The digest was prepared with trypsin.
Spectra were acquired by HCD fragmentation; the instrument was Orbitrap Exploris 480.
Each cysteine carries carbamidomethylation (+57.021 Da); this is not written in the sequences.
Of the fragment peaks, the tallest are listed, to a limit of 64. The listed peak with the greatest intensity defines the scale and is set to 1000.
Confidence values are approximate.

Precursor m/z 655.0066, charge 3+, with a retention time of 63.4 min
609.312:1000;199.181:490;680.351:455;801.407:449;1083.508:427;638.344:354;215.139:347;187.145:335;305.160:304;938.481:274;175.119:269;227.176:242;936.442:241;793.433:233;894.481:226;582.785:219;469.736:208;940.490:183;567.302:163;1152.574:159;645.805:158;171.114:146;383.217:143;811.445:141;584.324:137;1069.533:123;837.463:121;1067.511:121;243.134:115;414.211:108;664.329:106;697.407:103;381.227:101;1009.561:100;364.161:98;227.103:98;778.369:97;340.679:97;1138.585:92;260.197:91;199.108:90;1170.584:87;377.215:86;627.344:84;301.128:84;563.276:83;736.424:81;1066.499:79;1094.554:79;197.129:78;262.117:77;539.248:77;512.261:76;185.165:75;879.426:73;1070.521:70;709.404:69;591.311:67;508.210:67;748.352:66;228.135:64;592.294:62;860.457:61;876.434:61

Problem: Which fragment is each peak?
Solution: 175.119 y1 +R | 383.217 y3 +HA | 512.261 y4 +E | 609.312 y5 +P | 305.160 y5++ | 680.351 y6 +A | 340.679 y6++ | 793.433 y7 +L | 894.481 y8 +T | 1152.574 y10 +EE | 414.211 b3 +LYH | 584.324 b5 +GI | 697.407 b6 +L | 811.445 b7 +N | 940.490 b8 +E | 1069.533 b9 +E | 1170.584 b10 +T | 592.294 y5-NH3 | 364.161 int. PEH

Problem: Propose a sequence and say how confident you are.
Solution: LYHGILNEETLAPEHAR
Confidence: 0.99

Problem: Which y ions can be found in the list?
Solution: y1, y3, y4, y5, y6, y7, y8 and y10.

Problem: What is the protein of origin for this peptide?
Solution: phytanoyl-CoA dioxygenase (692832, Q2F666), residues 194 to 210.

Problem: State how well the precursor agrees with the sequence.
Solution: We calculate m/z 655.0059, so the error is +1.0 ppm.

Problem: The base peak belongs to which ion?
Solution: The ion y5 accounts for m/z 609.312: the last 5 residues (PEHAR), charge 1+.